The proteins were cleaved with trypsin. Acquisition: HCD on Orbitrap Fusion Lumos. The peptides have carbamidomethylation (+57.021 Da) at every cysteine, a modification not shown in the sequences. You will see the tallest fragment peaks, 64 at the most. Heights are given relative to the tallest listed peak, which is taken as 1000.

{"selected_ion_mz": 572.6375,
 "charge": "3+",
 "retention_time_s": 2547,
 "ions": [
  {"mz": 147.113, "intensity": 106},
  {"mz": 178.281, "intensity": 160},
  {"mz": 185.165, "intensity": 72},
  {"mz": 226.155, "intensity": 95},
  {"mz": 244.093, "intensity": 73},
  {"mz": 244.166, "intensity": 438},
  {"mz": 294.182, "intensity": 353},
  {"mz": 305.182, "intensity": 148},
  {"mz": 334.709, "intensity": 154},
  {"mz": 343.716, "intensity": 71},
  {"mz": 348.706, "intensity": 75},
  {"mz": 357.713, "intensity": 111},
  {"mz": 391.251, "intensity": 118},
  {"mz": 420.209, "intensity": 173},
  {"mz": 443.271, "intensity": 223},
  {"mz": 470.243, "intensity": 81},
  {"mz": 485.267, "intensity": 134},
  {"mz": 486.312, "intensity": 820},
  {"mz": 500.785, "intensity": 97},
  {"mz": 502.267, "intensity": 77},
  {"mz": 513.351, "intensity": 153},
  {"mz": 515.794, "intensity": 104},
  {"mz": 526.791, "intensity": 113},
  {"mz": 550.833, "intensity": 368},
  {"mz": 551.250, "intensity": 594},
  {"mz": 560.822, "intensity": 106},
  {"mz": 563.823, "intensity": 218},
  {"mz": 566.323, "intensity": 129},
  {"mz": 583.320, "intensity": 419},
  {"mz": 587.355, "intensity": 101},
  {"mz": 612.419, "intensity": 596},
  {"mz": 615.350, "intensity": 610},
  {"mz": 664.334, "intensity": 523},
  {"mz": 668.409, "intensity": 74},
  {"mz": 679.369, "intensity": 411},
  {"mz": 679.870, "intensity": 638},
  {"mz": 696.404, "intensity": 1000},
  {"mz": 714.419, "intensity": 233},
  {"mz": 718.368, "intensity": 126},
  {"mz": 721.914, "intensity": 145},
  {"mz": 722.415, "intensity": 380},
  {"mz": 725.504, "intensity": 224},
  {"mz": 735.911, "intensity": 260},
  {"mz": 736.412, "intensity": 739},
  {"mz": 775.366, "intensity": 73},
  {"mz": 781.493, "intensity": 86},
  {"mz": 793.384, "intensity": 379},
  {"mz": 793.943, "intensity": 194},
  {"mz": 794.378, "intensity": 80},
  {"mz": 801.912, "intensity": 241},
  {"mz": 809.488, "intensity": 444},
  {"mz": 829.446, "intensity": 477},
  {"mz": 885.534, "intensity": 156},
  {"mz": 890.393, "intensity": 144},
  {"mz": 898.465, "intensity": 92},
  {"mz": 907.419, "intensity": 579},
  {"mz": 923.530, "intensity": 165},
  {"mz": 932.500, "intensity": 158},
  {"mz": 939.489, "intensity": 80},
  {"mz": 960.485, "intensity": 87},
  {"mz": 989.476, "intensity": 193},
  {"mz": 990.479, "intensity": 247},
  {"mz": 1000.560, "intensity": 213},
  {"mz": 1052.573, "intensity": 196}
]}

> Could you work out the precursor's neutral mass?
Using (m/z − 1.00728) × 3, the mass is 1714.891 Da.

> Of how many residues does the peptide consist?
The peptide has 15 residues.

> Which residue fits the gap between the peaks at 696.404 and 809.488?
The separation is 113.084, consistent with leucine or isoleucine (L/I) at residue mass 113.084.

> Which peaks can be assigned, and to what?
{"y1": 147.113, "y3": 305.182, "b6^2": 348.706, "y4": 420.209, "b9^2": 526.791, "y5": 551.250, "b5": 583.320, "y6": 664.334, "a6": 668.409, "b6": 696.404, "y7-H2O": 775.366, "a7": 781.493, "y7": 793.384, "y14^2": 801.912, "b7": 809.488, "y8-NH3": 890.393, "y8": 907.419, "b8": 923.530, "b9": 1052.573}

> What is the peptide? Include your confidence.
IPRSELLNELMDSAK
Posterior probability: 99%

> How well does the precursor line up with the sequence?
The deviation from the calculated m/z of 572.6381 is -1.0 ppm.

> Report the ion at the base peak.
What appears at m/z 696.404 is b6, namely the first 6 residues (IPRSEL), charge 1+.

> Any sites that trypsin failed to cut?
Missed after R3; count 1.

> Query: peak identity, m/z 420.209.
The signal at m/z 420.209 is annotated y4: the last 4 residues (DSAK), charge 1+.